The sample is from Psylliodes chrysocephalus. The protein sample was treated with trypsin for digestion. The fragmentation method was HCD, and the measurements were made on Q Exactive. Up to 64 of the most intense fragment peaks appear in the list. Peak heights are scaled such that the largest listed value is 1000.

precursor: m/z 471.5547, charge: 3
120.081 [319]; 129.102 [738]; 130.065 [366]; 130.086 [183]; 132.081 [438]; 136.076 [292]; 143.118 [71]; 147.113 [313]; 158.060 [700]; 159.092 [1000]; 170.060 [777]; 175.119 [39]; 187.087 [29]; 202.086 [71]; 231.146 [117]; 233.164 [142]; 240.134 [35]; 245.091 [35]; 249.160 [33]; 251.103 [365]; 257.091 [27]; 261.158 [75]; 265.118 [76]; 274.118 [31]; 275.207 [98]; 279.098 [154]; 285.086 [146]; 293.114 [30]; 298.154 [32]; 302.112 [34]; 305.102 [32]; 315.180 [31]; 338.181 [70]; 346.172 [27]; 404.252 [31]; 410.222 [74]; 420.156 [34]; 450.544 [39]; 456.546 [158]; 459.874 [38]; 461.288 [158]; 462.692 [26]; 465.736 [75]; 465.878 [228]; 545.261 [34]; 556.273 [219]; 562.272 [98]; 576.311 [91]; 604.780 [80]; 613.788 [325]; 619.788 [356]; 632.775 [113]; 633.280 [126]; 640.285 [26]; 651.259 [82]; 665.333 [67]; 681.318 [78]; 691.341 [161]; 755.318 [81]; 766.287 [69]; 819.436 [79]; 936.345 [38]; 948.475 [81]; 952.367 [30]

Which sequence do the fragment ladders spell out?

With m/z 471.5547 and charge 3+, the precursor has a neutral mass of 1411.642 Da.

y series, read from the C-terminus, beginning at water plus a proton (19.018):
y1 147.113: +128.095 = K
y2 275.207: +128.094 = K
y3 461.288: +186.081 = W
y4 576.311: +115.023 = D
y5 691.341: +115.030 = D
y6 819.436: +128.095 = K
y7 948.475: +129.039 = E
Remainder from the last y ion to MH+: 464.17 = an unread stretch

The b series is read from the N-terminus and starts from a proton (1.007):
b2 302.112: +301.105 = a gap (could be D + W, in either order)
b(n) 952.367: +650.255 = an unread stretch
(MH+ - H2O) less the final b ion: 442.27 = an unread stretch

Between the cleavages of b 302.112 and y 948.475, by the precursor mass: 163.07 = Y

So far the sequence reads [gap 301.105]YEKDDWKK, with masses in place of the unread parts.

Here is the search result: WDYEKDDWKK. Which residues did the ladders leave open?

WD weighs 301.106, for the gap of 301.105.
The whole peptide comes to 1411.641 Da, against 1411.642 measured.

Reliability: firm, 99%
Peaks accounted for:
| m/z | ion |
|---|---|
| 129.102 | y1-H2O |
| 130.086 | y1-NH3 |
| 136.076 | immonium Y |
| 147.113 | y1 |
| 159.092 | immonium W |
| 231.146 | y3(2+) |
| 274.118 | a2 |
| 275.207 | y2 |
| 302.112 | b2 |
| 346.172 | y5(2+) |
| 410.222 | y6(2+) |
| 461.288 | y3 |
| 465.736 | y7-H2O(2+) |
| 465.878 | precursor-NH3(3+) |
| 556.273 | y8(2+) |
| 576.311 | y4 |
| 604.780 | y9-H2O(2+) |
| 613.788 | y9(2+) |
| 691.341 | y5 |
| 819.436 | y6 |
| 948.475 | y7 |
| 952.367 | b7 |